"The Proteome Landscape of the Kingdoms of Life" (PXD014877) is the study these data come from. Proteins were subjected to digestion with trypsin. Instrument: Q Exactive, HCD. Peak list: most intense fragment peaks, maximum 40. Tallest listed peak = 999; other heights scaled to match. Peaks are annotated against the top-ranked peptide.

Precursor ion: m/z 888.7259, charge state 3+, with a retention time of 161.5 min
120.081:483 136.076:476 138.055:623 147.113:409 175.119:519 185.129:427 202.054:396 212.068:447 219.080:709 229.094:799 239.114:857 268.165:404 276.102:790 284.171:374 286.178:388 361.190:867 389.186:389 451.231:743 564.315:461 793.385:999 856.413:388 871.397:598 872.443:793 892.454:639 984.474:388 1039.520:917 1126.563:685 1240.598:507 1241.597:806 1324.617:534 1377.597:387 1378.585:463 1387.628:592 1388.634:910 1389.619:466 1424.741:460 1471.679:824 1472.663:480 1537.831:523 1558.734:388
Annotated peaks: y1 +K at 147.113 | y2 +H at 284.171 | y12 at 1471.679 | b2 +NN at 229.094 | b2-17 at 212.068 | immonium F at 120.081 | immonium Y at 136.076
Candidate sequences:
1. NNNMEFGC[Carbamidomethyl]LLSQDTTSYLYEHK (possible, 60%)
Measured neutral mass: 2663.156 Da